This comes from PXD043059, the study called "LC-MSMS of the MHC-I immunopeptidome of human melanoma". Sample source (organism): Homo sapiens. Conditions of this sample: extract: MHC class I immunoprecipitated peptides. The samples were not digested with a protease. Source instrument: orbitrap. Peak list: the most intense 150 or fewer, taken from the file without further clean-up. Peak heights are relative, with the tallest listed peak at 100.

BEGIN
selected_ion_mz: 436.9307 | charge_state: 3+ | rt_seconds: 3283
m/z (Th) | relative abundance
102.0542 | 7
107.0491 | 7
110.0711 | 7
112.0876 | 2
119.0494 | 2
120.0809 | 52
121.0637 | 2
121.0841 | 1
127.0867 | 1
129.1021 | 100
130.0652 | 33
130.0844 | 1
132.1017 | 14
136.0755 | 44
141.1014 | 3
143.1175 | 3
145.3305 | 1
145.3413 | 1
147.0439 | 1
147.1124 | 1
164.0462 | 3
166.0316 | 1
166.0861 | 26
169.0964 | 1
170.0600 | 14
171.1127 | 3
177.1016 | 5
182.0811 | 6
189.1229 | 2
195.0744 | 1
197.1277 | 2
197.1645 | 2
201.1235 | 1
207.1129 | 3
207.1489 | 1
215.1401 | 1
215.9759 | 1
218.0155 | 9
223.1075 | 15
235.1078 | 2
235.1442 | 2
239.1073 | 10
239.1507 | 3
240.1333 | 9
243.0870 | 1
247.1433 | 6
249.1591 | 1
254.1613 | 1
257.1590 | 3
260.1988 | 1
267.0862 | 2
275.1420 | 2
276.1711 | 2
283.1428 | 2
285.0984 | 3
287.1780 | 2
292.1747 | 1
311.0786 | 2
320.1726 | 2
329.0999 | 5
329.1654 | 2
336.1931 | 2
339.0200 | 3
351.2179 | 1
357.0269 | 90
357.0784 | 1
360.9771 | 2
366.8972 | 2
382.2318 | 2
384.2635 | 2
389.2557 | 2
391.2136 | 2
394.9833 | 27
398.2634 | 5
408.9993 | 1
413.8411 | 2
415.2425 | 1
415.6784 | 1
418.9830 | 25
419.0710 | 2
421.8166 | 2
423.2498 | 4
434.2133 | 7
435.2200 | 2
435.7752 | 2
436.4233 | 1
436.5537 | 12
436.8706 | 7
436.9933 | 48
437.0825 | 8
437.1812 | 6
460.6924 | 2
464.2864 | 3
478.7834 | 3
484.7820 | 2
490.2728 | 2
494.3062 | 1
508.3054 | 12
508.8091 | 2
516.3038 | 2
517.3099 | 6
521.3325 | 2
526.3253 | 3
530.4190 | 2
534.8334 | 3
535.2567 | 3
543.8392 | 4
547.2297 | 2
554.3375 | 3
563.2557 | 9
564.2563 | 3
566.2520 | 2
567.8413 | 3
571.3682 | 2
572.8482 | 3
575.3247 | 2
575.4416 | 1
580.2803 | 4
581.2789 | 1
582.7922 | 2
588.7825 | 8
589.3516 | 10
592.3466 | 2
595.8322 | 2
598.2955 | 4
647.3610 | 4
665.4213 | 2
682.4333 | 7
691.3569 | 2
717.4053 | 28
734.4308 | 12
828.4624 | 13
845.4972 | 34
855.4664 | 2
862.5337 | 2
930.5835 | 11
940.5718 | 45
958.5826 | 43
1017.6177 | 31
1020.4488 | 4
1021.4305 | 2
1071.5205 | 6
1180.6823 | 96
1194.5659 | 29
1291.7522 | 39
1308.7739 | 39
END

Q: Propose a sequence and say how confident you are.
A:
- KYARVVQKLGF	0.99

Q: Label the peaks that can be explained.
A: 112.09 imm(R-17) | 120.08 imm(F) | 121.08 imm(F)+i | 136.08 imm(Y) | 166.09 y(1) | 223.11 y(2) | 275.14 b(2)-17 | 336.19 y(3) | 423.25 b(7)^2 | 464.29 y(4) | 478.78 b(8)-17^2 | 490.27 int. YARV | 534.83 b(9)-18^2 | 543.84 b(9)^2 | 592.35 y(5) | 845.50 b(7) | 1017.62 y(9) | 1180.68 y(10) | 1308.77 precursor

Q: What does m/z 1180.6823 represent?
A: At m/z 1180.6823 the ion is y(10), which denotes the last 10 residues (YARVVQKLGF), charge 1+.

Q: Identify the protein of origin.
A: TATA-box-binding protein (TBP, P20226), residues 236 to 246; it is shared, with other genes numbering 1.

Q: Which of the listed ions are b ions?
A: b7 and b9.